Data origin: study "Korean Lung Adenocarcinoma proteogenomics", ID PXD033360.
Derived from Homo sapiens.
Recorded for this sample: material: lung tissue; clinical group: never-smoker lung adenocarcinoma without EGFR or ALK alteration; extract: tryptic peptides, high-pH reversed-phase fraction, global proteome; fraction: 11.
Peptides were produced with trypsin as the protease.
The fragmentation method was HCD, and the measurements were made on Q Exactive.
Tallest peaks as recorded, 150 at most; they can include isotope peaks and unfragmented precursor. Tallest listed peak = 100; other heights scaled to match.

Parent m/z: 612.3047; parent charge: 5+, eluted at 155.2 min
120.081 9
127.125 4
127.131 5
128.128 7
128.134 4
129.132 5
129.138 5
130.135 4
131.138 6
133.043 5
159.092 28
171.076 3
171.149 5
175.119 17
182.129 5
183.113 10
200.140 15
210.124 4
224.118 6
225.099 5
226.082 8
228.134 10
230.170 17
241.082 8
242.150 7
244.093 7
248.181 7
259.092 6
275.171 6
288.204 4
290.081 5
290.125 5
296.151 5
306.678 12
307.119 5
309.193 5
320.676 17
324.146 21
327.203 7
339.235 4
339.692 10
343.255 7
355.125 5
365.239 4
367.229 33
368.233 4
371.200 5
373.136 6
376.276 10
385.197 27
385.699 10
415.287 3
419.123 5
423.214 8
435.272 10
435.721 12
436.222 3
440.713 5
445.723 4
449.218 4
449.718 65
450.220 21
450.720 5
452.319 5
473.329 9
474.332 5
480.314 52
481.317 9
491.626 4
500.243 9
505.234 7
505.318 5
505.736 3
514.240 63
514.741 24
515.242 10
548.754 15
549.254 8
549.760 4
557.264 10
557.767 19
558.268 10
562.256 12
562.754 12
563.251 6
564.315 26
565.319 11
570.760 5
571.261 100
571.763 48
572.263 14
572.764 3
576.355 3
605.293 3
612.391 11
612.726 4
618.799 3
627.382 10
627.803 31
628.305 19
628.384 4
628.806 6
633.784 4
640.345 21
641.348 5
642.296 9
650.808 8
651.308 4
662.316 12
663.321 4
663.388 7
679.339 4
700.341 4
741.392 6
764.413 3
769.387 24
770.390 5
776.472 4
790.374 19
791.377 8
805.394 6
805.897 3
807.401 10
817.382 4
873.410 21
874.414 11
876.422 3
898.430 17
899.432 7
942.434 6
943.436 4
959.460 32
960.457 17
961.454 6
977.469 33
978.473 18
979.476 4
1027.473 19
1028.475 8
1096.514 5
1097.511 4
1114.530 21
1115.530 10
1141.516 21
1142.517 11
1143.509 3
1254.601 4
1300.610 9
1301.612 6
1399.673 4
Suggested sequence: (+229.16)-HLC(+57.02)EEENLLQVVWHSM(+15.99)QDEFIR, probability 90%
PTMs: a TMT 6/10/11-plex tag on the N-terminus, carbamidomethylation on C3 and oxidation on M16
Calculated monoisotopic mass: 3056.4687 Da
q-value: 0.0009
Precursor neutral mass: 3056.487 Da
Order not shown by the fragments: L9-M16
Peak assignments: 571.26 is b7^2, 449.72 is b5^2, 514.24 is b6^2, 480.31 is b2, 571.76 is b7^2 isotope, 367.23 is b1, 977.47 is y8-64, 627.80 is b8^2, 159.09 is W immonium, 385.20 is b4^2, 564.32 is y4, 514.74 is b6^2 isotope, 769.39 is b4, 450.22 is b5^2 isotope, 1114.53 is y9-64, 1141.52 is b7, 324.15 is int WH, 640.35 is b3, 790.37 is y6-17, 1027.47 is b6, 628.31 is b8^2 isotope, 978.47 is y8-64 isotope, 320.68 is b3^2, 230.17 is intact tag, 898.43 is b5, 175.12 is y1, 200.14 is int NL-28, 572.26 is b7^2 2nd isotope, 562.75 is b7-17^2, 562.26 is b7-18^2, 662.32 is y5-17, 565.32 is y4 isotope, 1142.52 is b7 isotope, 228.13 is int NL, 807.40 is y6, 1115.53 is y9-64 isotope, 515.24 is b6^2 2nd isotope, 435.27 is y3, 385.70 is b4^2 isotope, 120.08 is F immonium, 481.32 is b2 isotope, 1300.61 is y10-64, 791.38 is y6-17 isotope, 1028.48 is b6 isotope, 423.21 is int VWH, 241.08 is int EE-18, 226.08 is int EN-18, 244.09 is int EN, 242.15 is int LQ, 505.23 is b6-18^2, 899.43 is b5 isotope, 327.20 is int QVV, 128.13 is reporter, 1301.61 is y10-64 isotope, 373.14 is int EEN, 628.81 is b8^2 2nd isotope, 259.09 is int EE, 741.39 is a4, 131.14 is reporter, 563.25 is b7-17^2 isotope, 641.35 is b3 isotope, 296.15 is int WH-28, 450.72 is b5^2 2nd isotope, 419.12 is int C(+57.02)EE, 440.71 is b5-18^2, 770.39 is b4 isotope, 355.13 is int EEN-18, 290.08 is int C(+57.02)E, 452.32 is a2, 129.13 is reporter, 129.14 is reporter, 127.13 is reporter, 133.04 is C(cam) immonium, 225.10 is int HS, 130.14 is reporter, 127.13 is reporter, 128.13 is reporter, 339.24 is a1, 368.23 is b1 isotope, 1399.67 is y11-64, 679.34 is y5, 288.20 is y2, 663.32 is y5-17 isotope, 979.48 is y8-64 2nd isotope, 1254.60 is b8, 572.76 is b7^2 3rd isotope, 505.74 is b6-18^2 isotope, 618.80 is b8-18^2